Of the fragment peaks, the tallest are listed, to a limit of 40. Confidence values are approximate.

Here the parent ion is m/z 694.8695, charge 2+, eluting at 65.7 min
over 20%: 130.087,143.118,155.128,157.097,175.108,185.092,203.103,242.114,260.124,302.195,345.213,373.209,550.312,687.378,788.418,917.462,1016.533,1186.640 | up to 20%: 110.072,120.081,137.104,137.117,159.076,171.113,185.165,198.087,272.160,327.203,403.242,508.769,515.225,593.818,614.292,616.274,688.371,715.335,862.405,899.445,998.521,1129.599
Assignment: TTGIVETHFTFK[+8.0142] (confidence 99%)
Mods: a heavy SILAC label on K12; Elemental formula: C58[13C]6H97N13[15N]2O19; Calculated monoisotopic mass: 1387.7227 Da; Explained intensity: 81%; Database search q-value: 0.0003; Observed mass: 1387.724 Da
Assignments: 110.072 = H immonium, 120.081 = F immonium, 137.117 = y1-H2O, 143.118 = GI-CO internal, 155.128 = y1, 159.076 = TG internal, 171.113 = GI internal, 175.108 = a2, 185.092 = b2-H2O, 203.103 = b2, 242.114 = b3-H2O, 260.124 = b3, 272.160 = TGI internal, 302.195 = y2, 345.213 = a4, 373.209 = b4, 403.242 = y3, 508.769 = y8++, 515.225 = ETHF internal, 550.312 = y4, 593.818 = y10++, 788.418 = y6, 899.445 = y7-H2O, 917.462 = y7, 998.521 = y8-H2O, 1016.533 = y8, 1186.640 = y10

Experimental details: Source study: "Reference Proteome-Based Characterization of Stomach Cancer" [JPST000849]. Species of origin: Homo sapiens. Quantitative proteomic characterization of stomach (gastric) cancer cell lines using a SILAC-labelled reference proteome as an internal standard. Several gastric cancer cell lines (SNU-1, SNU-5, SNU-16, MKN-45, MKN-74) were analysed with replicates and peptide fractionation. Gastric cancer cell lysates mixed with a heavy SILAC-labelled reference proteome, digested, peptides fractionated, and fractions analysed by LC-MS/MS on a Q Exactive. Conditions of this sample: strain: SNU-1; material: cells; health: stomach cancer; fraction: fraction 7. The protein sample was treated with trypsin for digestion. Acquired on Q Exactive with HCD.